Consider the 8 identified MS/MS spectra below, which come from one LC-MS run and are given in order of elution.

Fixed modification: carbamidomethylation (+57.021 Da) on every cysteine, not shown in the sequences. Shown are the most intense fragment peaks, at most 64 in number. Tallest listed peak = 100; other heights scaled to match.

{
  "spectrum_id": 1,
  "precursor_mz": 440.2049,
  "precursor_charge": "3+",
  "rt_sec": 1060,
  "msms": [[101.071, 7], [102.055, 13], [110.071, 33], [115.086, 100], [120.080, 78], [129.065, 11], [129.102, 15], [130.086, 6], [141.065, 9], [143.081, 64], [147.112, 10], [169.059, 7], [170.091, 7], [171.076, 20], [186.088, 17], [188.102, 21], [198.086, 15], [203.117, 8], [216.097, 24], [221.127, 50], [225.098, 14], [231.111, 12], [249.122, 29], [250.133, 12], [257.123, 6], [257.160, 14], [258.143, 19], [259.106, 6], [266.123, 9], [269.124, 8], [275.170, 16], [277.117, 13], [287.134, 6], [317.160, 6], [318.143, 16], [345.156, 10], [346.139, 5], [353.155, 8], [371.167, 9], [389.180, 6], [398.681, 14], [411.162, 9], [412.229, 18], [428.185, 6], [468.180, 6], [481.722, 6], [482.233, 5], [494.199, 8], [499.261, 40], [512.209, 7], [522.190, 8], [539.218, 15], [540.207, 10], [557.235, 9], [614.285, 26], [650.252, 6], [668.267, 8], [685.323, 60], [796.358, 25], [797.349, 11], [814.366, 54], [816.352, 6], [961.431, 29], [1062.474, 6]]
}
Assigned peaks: 101.07 = imm(Q) | 102.06 = imm(E) | 110.07 = imm(H) | 115.09 = a2 | 120.08 = imm(F) | 129.10 = y1-H2O | 130.09 = y1-NH3 | 143.08 = b2 | 147.11 = y1 | 186.09 = int AN | 188.10 = int NT-CO | 198.09 = int NT-H2O | 216.10 = int NT | 221.13 = int TF-CO | 225.10 = int SH | 231.11 = int TF-H2O | 249.12 = int TF | 250.13 = y4++ | 257.12 = b3 | 257.16 = y2-H2O | 258.14 = y2-NH3 | 259.11 = int FE-H2O | 266.12 = int HQ | 269.12 = int ANT-H2O | 275.17 = y2 | 277.12 = int FE | 287.13 = int ANT | 353.16 = int SHQ | 398.68 = y7-H2O++ | 411.16 = int ADSH | 412.23 = y3 | 468.18 = int DSHQ | 482.23 = y4-NH3 | 499.26 = y4 | 614.29 = y5 | 685.32 = y6 | 796.36 = y7-H2O | 814.37 = y7 | 961.43 = y8 | 1062.47 = y9
Rank 1: AANTFEADSHQK, 0.99

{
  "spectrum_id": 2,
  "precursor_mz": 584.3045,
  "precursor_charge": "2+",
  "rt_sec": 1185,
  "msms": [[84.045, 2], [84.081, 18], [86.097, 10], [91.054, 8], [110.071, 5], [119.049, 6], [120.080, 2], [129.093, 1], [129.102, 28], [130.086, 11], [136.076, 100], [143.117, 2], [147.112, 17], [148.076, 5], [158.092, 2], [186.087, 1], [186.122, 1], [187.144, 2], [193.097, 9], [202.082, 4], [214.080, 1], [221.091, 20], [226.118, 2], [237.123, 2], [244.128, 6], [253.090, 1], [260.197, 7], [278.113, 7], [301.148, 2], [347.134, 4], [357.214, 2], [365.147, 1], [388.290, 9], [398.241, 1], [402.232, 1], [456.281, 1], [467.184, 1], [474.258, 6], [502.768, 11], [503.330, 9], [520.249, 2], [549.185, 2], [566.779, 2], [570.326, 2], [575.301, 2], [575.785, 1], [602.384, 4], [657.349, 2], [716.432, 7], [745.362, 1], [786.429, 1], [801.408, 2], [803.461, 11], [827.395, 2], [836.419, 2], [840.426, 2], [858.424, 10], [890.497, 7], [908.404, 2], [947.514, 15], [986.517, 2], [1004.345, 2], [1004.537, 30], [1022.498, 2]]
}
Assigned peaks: 84.08 = imm(K-NH3) | 86.10 = imm(L/I) | 129.10 = y1-H2O | 130.09 = y1-NH3 | 136.08 = imm(Y) | 147.11 = y1 | 193.10 = a2 | 202.08 = int SN | 221.09 = b2 | 244.13 = int DK | 260.20 = y2 | 278.11 = b3 | 301.15 = int SNV | 347.13 = b4-H2O | 357.21 = int DKI | 365.15 = b4 | 388.29 = y3 | 402.23 = y7++ | 456.28 = int VDKI | 474.26 = y9++ | 502.77 = y10++ | 549.19 = b6-NH3 | 575.30 = parent-H2O++ | 575.79 = parent-NH3++ | 602.38 = y5 | 716.43 = y6 | 786.43 = y7-NH3 | 803.46 = y7 | 890.50 = y8 | 908.40 = b9 | 947.51 = y9 | 986.52 = y10-H2O | 1004.54 = y10
Rank 1: YGGSSNVDKIK, 0.99

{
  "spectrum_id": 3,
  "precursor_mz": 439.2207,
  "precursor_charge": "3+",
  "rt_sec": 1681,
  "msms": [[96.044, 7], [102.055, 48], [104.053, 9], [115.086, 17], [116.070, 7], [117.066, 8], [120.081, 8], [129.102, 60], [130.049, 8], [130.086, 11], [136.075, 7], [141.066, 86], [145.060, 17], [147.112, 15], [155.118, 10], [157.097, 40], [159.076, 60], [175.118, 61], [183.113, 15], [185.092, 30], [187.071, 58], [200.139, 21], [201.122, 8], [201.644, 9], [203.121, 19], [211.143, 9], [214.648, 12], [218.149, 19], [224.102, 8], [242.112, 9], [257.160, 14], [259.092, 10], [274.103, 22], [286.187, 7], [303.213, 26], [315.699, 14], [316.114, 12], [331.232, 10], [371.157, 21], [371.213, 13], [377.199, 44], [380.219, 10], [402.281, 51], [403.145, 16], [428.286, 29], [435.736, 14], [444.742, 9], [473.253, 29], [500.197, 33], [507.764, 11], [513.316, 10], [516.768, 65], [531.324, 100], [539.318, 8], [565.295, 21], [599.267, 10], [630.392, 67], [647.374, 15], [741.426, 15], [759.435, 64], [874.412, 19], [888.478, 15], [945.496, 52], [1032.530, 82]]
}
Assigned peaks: 102.06 = imm(E) | 117.07 = int SG-CO | 145.06 = int SG | 157.10 = int PS-CO | 159.08 = a2 | 175.12 = y1 | 185.09 = int PS | 187.07 = b2 | 201.64 = y3++ | 224.10 = int PSG-H2O | 242.11 = int PSG | 257.16 = y4-H2O++ | 259.09 = int EE | 274.10 = int SGE | 286.19 = y2-NH3 | 303.21 = y2 | 315.70 = y5++ | 316.11 = int GEE | 371.16 = b4 | 371.21 = y6-H2O++ | 377.20 = y10+++ | 380.22 = y6++ | 402.28 = y3 | 403.15 = int SGEE | 435.74 = y7-H2O++ | 444.74 = y7++ | 473.25 = y8++ | 500.20 = int PSGEE | 507.76 = y9-H2O++ | 513.32 = y4-H2O | 516.77 = y9++ | 531.32 = y4 | 565.30 = y10++ | 599.27 = int PSGEEV | 630.39 = y5 | 741.43 = y6-H2O | 759.44 = y6 | 888.48 = y7 | 945.50 = y8 | 1032.53 = y9
Rank 1: ADPSGEEVEVKR, 0.99

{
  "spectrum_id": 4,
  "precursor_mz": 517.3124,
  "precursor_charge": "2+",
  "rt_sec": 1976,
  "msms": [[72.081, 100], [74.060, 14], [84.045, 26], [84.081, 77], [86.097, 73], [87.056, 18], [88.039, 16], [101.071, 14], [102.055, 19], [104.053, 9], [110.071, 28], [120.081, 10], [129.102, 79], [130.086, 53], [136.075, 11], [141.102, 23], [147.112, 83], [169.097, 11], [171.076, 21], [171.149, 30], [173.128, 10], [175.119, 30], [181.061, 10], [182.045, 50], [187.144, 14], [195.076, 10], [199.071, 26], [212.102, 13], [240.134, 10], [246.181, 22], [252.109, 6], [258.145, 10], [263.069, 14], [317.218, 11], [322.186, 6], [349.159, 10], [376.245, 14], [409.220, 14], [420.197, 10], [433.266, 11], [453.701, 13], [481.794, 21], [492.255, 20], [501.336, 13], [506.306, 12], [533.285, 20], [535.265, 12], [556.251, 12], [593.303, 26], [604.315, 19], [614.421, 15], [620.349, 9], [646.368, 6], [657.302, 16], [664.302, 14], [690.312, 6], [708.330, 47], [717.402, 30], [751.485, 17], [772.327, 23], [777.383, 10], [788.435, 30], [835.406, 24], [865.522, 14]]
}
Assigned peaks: 72.08 = imm(V) | 84.08 = imm(K-NH3) | 86.10 = imm(L/I) | 87.06 = imm(N) | 110.07 = imm(H) | 129.10 = y1-H2O | 130.09 = y1-NH3 | 141.10 = a2 | 147.11 = y1 | 169.10 = b2 | 212.10 = int PN | 246.18 = y2 | 252.11 = int NH | 317.22 = y3 | 349.16 = int PNH | 376.25 = y7++ | 420.20 = b4 | 433.27 = y8++ | 481.79 = y9++ | 501.34 = y5 | 533.29 = b5 | 604.32 = b6 | 614.42 = y6 | 646.37 = int PNHLAL | 717.40 = b7 | 751.49 = y7 | 788.44 = b8 | 865.52 = y8
Rank 1: APNHLALAVK, 0.99
Likely co-fragmented peptide: DM[Oxidation]DTM[Oxidation]SFR, 2+, precursor 517.70. Ions: 175.12 = y1 | 263.07 = b2 | 322.19 = y2 | 409.22 = y3 | 556.25 = y4 | 657.30 = y5 | 772.33 = y6

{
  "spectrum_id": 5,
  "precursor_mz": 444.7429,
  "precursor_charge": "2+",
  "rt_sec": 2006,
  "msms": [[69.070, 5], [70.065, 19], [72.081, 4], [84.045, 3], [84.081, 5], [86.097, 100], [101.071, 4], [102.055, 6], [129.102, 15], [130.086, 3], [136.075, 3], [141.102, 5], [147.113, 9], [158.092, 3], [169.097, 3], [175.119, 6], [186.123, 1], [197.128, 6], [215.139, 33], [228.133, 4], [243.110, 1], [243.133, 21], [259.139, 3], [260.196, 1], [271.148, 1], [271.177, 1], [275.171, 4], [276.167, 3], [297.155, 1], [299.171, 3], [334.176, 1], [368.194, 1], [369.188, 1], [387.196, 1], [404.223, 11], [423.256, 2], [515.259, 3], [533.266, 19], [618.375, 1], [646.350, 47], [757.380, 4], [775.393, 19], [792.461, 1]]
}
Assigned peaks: 84.05 = imm(E-H2O) | 86.10 = imm(L/I) | 101.07 = imm(Q) | 102.06 = imm(E) | 158.09 = y1-NH3 | 175.12 = y1 | 215.14 = a2 | 243.13 = b2 | 259.14 = y2-NH3 | 276.17 = y2 | 387.20 = y3-NH3 | 404.22 = y3 | 515.26 = y4-H2O | 533.27 = y4 | 646.35 = y5 | 757.38 = y6-H2O | 775.39 = y6
Rank 1: IEIEQTR, 0.99

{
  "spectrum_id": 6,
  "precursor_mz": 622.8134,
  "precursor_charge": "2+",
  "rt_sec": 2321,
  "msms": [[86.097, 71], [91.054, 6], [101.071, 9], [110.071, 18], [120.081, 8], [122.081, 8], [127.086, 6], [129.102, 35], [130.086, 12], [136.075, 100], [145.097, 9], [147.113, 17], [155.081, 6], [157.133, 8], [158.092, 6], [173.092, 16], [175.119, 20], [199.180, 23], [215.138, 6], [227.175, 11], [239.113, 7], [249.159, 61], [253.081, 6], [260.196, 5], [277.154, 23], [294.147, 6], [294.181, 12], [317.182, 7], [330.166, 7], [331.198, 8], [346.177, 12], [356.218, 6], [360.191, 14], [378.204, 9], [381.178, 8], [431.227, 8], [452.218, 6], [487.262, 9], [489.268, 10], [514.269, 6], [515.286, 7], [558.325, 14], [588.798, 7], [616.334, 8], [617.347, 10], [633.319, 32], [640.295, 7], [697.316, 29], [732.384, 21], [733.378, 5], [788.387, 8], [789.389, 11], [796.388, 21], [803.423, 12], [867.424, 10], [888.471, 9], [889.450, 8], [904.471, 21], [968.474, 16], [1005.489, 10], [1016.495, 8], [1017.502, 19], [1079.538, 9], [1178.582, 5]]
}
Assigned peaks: 86.10 = imm(L/I) | 129.10 = y1-H2O | 130.09 = y1-NH3 | 136.08 = imm(Y) | 145.10 = int TA-CO | 147.11 = y1 | 155.08 = int TA-H2O | 173.09 = int TA | 215.14 = int LT | 249.16 = a2 | 277.15 = b2 | 294.15 = y2 | 317.18 = y3-CH4SO | 360.19 = b3-H2O | 378.20 = b3 | 381.18 = y3 | 431.23 = b4-H2O | 452.22 = y4 | 489.27 = y5-CH4SO | 633.32 = y7-CH4SO | 640.30 = y6 | 697.32 = y7 | 732.38 = y8-CH4SO | 796.39 = y8 | 803.42 = y9-CH4SO | 867.42 = y9 | 904.47 = y10-CH4SO | 968.47 = y10
Rank 1: YLTAVGSTASM[Oxidation]K, 0.99

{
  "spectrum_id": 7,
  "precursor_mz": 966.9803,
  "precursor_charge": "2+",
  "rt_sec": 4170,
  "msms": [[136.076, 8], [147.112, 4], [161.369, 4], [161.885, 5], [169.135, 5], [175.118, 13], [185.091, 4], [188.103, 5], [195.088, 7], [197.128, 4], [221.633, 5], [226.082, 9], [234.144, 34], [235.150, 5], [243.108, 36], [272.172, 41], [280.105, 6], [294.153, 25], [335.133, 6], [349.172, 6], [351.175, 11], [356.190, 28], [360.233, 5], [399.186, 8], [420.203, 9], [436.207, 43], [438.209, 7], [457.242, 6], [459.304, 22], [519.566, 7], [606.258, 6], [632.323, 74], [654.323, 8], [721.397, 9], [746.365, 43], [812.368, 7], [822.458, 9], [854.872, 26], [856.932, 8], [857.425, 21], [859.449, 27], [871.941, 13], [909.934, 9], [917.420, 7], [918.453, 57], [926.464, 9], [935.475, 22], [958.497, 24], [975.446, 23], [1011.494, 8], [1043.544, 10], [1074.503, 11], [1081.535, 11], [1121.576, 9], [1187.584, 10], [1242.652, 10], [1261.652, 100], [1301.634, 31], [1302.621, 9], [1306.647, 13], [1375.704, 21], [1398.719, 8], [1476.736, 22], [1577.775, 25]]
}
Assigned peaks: 136.08 = imm(Y) | 147.11 = y1 | 234.14 = y2 | 235.15 = y2 isotope | 294.15 = b3 | 349.17 = y3 | 351.18 = b4 | 399.19 = int PVSD | 420.20 = b5-H2O | 436.21 = y4 | 438.21 = b5 | 632.32 = y6 | 746.37 = y7 | 812.37 = b8 | 859.45 = y8 | 975.45 = b9 | 1074.50 = b10 | 1121.58 = y10 | 1187.58 = b11 | 1301.63 = b12
Rank 1: VGHGSLNM[Oxidation]YVLNPVSDSK, 0.99

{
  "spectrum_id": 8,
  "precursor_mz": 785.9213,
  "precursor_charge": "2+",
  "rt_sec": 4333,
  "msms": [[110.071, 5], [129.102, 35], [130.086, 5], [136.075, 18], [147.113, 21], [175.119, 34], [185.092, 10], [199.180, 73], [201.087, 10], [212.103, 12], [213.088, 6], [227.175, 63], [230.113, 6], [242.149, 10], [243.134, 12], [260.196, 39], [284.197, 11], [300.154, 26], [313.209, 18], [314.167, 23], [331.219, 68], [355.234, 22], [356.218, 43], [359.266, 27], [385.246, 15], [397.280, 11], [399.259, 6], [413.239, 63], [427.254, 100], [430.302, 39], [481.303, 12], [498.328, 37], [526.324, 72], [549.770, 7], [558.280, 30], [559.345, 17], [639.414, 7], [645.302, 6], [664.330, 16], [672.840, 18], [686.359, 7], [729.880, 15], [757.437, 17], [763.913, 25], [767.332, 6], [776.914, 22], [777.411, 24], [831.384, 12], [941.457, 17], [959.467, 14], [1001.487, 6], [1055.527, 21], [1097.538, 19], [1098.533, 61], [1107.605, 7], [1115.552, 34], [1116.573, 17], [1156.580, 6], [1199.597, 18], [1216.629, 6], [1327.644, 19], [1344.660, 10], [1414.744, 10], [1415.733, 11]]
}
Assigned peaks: 175.12 = y1 | 199.18 = a2 | 227.18 = b2 | 313.21 = y2-H2O | 331.22 = y2 | 355.23 = b3 | 549.77 = y9-NH3++ | 558.28 = y9++ | 645.30 = y5-NH3 | 664.33 = y11-NH3++ | 672.84 = y11++ | 776.91 = parent-H2O++ | 777.41 = parent-NH3++ | 831.38 = y6-NH3 | 1001.49 = y8-NH3 | 1097.54 = y9-H2O | 1098.53 = y9-NH3 | 1115.55 = y9 | 1199.60 = y10-NH3 | 1327.64 = y11-NH3 | 1344.66 = y11
Rank 1: IIQTPGLWESDRR, 0.90

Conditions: This one is from Mytilus edulis. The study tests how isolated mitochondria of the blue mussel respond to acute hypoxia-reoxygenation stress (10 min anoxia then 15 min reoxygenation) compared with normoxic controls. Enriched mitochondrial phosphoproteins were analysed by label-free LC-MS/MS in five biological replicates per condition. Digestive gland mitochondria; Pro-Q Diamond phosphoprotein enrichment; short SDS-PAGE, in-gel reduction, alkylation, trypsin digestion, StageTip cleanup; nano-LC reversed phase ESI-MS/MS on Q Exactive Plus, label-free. Conditions of this sample: material: digestive gland mitochondria; extract: phosphoprotein enrichment; treatment: hypoxia-reoxygenation (10 min anoxia, 15 min reoxygenation). The protease used was trypsin.